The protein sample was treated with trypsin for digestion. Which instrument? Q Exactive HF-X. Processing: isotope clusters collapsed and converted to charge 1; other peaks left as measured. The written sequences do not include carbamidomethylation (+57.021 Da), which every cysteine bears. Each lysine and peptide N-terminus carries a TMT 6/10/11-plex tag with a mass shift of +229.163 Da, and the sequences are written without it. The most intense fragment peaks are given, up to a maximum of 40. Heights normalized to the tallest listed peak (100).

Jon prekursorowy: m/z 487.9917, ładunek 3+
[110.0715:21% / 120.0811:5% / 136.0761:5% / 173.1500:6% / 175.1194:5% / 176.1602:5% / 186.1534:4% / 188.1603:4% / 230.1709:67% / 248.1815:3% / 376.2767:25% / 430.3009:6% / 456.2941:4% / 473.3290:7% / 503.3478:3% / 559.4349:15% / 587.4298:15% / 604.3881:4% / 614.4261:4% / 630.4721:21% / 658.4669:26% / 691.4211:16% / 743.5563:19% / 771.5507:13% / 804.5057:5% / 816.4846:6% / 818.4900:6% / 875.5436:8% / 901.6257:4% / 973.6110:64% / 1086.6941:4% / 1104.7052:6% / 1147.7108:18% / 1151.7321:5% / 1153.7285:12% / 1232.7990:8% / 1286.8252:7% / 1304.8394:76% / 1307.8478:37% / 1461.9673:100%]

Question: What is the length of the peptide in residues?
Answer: Number of residues: 7.

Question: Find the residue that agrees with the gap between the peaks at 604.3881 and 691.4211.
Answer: That is a gap of 87.0330, so it matches serine (S) (residue mass 87.0320).

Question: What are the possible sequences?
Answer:
- KAISDLK	very strong

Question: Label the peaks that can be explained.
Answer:
- precursor, 1461.9673
- intact tag, 230.1709
- b5, 973.6110
- b2, 658.4669
- y1, 376.2767
- a2, 630.4721
- a3, 743.5563
- y4, 691.4211
- a1, 559.4349
- b1, 587.4298
- b3, 771.5507
- y6, 875.5436
- y5, 804.5057
- b6, 1086.6941
- y3, 604.3881